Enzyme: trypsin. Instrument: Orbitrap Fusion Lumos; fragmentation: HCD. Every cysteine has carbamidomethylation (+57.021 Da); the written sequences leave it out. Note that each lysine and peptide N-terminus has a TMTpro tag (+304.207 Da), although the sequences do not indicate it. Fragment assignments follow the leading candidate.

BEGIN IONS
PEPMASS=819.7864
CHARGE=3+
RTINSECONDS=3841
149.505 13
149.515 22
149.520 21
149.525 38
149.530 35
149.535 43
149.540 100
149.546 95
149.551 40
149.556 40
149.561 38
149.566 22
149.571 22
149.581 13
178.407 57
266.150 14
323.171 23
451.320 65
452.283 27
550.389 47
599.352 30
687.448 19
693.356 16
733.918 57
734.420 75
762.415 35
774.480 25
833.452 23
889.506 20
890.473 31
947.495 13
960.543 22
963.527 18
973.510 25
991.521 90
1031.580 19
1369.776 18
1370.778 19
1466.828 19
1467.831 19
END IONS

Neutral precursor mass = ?
2456.337 Da. Working: subtract the proton mass 1.00728 from the m/z, then multiply by 3.

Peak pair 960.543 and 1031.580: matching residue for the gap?
The residue matching the gap of 71.037 is alanine (A), residue mass 71.037.

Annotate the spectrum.
266.150 is internal PPA | 323.171 is internal PPAG | 451.320 is y1 | 452.283 is b1 | 550.389 is y2 | 599.352 is b2 | 687.448 is y3 | 733.918 is y12++ | 734.420 is a3 | 762.415 is b3 | 774.480 is y4 | 833.452 is b4 | 889.506 is y5 | 890.473 is b5 | 960.543 is y6 | 963.527 is a6 | 973.510 is b6-H2O | 991.521 is b6 | 1031.580 is y7 | 1369.776 is y11 | 1370.778 is y11 13C | 1466.828 is y12 | 1467.831 is y12 13C

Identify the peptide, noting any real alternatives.
#1 FFYAGTPPAGLAADSHVK (almost certain, 99%)